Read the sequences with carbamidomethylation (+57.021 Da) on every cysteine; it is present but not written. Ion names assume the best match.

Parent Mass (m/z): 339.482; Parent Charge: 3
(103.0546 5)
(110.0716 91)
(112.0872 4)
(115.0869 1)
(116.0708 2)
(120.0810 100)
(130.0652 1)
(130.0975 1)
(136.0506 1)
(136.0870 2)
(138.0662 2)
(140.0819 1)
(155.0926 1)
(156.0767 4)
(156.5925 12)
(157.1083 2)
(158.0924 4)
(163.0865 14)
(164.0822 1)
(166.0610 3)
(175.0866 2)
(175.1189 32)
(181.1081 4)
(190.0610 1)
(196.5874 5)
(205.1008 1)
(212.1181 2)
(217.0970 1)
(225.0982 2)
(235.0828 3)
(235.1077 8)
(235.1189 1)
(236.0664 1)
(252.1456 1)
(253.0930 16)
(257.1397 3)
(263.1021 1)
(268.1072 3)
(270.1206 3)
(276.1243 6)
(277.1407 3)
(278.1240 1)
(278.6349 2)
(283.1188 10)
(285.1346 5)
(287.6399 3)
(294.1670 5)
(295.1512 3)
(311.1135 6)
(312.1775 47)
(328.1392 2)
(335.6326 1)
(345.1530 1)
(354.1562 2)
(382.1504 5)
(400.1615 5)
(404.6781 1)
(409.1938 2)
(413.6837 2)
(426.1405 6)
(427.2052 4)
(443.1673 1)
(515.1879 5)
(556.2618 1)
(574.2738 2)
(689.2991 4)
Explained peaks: [(175.1189, "y1"), (312.1775, "y2"), (156.5925, "y2++"), (427.2052, "y3"), (574.2738, "y4"), (287.6399, "y4++"), (689.2991, "y5"), (345.1530, "y5++"), (413.6837, "y6++"), (276.1243, "y6+++"), (328.1392, "b2"), (443.1673, "b3"), (157.1083, "y1-H2O"), (158.0924, "y1-NH3"), (294.1670, "y2-H2O"), (295.1512, "y2-NH3"), (409.1938, "y3-H2O"), (205.1008, "y3-H2O++"), (556.2618, "y4-H2O"), (278.6349, "y4-H2O++"), (404.6781, "y6-H2O++"), (163.0865, "a1"), (225.0982, "int. HD-CO"), (235.1077, "int. DF-CO"), (253.0930, "int. HD"), (263.1021, "int. DF"), (400.1615, "int. HDF"), (515.1879, "int. HDFD"), (110.0716, "Imm-H"), (112.0872, "Imm-R-NH3"), (120.0810, "Imm-F")]
Interpretation: [Carbamyl]-FHDFDHR
Match confidence: high, 99%
Molecular formula: C45H57N15O13 | Calculated mass: 1015.4260 Da | Share of listed intensity explained: 80% | Cleavages seen: 6 of 6 | Observed mass: 1015.424 Da | Order taken from the database: none

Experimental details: Species: Homo sapiens. Proteins were proteolysed with trypsin. Acquired with HCD fragmentation.